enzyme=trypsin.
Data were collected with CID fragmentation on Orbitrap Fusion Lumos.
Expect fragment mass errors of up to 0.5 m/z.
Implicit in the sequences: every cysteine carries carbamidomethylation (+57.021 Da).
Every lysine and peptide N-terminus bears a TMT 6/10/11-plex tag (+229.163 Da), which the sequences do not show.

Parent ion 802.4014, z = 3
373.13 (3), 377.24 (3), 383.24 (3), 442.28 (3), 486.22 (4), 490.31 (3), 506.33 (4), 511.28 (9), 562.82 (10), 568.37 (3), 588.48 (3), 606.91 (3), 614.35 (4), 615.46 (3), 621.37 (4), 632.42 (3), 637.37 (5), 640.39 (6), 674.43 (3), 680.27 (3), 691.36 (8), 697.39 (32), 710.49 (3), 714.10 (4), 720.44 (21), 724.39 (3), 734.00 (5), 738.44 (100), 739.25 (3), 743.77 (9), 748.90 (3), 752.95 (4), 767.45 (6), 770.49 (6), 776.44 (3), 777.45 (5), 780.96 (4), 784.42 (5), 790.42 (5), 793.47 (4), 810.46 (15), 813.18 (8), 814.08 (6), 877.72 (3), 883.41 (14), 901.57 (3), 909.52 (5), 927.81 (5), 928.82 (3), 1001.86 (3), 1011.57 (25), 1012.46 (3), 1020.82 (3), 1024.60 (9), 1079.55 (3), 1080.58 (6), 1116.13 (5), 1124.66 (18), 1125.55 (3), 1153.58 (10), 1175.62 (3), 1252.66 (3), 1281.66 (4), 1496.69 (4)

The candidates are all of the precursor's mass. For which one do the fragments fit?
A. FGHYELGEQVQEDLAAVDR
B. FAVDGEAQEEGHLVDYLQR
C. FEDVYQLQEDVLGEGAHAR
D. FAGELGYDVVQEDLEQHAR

C, namely FEDVYQLQEDVLGEGAHAR. The counts of b and y ions that match are 3 for A, 6 for B, 20 for C and 9 for D.

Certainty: high
Peak labels:
- 377.24: b1
- 383.24: y3
- 506.33: b2
- 511.28: y5
- 562.82: y15^3 or b7^2
- 621.37: b3
- 640.39: y6
- 691.36: b9^2
- 697.39: y7
- 720.44: b4
- 748.90: b10^2
- 793.47: y8-NH3
- 810.46: y8
- 883.41: b5 or b13^2
- 909.52: y9
- 1011.57: b6
- 1012.46: b6 isotope
- 1024.60: y10
- 1080.58: b17^2
- 1116.13: b18^2
- 1124.66: b7
- 1125.55: b7 isotope
- 1153.58: y11
- 1252.66: b8
- 1281.66: y12
- 1496.69: b10